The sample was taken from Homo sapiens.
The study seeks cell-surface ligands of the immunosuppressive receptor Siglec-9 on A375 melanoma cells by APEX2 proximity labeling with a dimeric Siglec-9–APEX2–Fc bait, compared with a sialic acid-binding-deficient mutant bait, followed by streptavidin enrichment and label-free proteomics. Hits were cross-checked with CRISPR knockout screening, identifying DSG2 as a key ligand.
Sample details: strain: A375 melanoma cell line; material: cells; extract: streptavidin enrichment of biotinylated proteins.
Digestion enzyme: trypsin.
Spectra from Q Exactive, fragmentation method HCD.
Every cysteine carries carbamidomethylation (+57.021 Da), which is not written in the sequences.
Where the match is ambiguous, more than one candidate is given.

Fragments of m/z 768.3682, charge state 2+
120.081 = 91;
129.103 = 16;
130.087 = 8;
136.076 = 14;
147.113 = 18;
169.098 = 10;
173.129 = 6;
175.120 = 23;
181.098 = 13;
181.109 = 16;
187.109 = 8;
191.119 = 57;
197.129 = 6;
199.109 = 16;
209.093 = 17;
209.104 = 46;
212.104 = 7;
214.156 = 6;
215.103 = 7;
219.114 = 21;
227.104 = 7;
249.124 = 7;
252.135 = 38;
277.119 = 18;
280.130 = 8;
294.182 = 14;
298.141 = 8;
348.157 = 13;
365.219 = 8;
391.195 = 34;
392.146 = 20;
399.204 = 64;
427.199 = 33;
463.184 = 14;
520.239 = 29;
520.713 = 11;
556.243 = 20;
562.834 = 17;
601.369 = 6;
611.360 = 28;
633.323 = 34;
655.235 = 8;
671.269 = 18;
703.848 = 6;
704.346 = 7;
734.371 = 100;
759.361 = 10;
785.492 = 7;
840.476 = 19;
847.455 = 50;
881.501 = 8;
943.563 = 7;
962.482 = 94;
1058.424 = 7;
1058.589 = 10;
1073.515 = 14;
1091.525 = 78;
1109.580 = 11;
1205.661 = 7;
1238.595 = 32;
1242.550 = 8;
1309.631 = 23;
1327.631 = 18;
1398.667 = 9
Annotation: 175.12: y1 +R; 391.20: y3 +SE; 520.24: y4 +E; 633.32: y5 +L; 734.37: y6 +T; 847.46: y7 +I; 962.48: y8 +D; 1091.53: y9 +E; 1238.60: y10 +F; 1309.63: y11 +A; 703.85: y12++ +P; 227.10: b2 +EP; 298.14: b3 +A; 1073.52: y9-H2O; 209.09: b2-H2O; 280.13: b3-H2O; 427.20: b4-H2O; 556.24: b5-H2O; 671.27: b6-H2O; 199.11: a2; 759.36: prec-H2O++; 169.10: PA internal; 191.12: AF-CO internal; 219.11: AF internal; 249.12: FE-CO internal; 277.12: FE internal; 348.16: AFE internal; 392.15: FED internal; 463.18: AFED internal; 120.08: immonium F; 704.35: y12++ iso1
Peptide candidates:
- EPAFEDITLESER 99%
Mods: none | Calculated mass: 1534.7151 Da | Mass error: +4.4 ppm | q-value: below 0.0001 | Protein: Pre-mRNA-processing factor 40 homolog A (PRPF40A, O75400) | Protein positions: 777-789 | Species: Homo sapiens | Neutral mass: 1534.722 Da